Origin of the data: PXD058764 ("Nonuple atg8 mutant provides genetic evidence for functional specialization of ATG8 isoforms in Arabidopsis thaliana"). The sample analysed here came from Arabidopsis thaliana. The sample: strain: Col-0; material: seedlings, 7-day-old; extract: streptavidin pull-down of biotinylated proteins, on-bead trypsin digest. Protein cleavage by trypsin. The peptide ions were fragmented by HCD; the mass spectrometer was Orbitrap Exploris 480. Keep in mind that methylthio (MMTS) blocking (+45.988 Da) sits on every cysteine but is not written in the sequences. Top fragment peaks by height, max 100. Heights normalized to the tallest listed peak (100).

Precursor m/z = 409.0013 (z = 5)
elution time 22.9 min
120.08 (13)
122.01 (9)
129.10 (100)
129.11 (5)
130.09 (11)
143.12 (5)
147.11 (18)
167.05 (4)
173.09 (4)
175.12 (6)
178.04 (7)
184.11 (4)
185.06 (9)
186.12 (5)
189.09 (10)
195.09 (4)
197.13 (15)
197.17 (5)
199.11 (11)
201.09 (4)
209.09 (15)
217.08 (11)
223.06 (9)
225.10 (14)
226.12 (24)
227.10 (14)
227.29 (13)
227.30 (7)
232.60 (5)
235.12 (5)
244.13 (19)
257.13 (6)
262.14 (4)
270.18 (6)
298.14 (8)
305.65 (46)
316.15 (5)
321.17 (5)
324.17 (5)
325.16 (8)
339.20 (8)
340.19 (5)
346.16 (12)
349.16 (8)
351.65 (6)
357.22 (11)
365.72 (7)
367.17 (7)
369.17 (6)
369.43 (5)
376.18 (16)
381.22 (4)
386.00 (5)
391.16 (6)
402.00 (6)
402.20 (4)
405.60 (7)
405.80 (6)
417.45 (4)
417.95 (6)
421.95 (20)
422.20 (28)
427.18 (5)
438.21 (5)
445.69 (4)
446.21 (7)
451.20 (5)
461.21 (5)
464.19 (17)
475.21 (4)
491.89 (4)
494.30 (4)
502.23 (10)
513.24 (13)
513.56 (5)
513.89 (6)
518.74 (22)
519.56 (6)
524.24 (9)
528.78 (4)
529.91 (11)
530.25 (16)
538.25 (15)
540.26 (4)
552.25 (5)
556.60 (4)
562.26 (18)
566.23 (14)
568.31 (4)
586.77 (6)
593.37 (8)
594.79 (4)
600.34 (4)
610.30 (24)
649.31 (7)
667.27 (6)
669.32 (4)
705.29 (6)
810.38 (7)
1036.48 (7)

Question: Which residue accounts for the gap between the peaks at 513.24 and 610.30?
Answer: Difference 97.06, in line with proline (P) (residue mass 97.05).

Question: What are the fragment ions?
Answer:
y1-H2O: 129.10
y1-NH3: 130.09
y1: 147.11
b2-H2O: 226.12
b2-NH3: 227.10
b2: 244.13
y4²⁺: 257.13
y2: 262.14
int. PEA: 298.14
y5²⁺: 305.65
b3-H2O: 339.20
b3-NH3: 340.19
y9³⁺: 346.16
int. PHN: 349.16
b3: 357.22
y3: 376.18
y18⁵⁺: 386.00
precursor-NH3⁵⁺: 405.60
precursor-NH3⁵⁺ M+1: 405.80
int. PEAE: 427.18
y12³⁺: 446.21
y8-H2O²⁺: 461.21
int. PHND: 464.19
y13³⁺: 491.89
y4: 513.24
y9²⁺: 518.74
y15³⁺: 529.91
y15³⁺ M+1: 530.25
y16³⁺: 562.26
b6: 568.31
y5: 610.30
y7: 810.38
y9: 1036.48

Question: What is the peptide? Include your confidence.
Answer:
  DKLPGGHN[Deamidated]GKPEAEPHNDK - good, 95%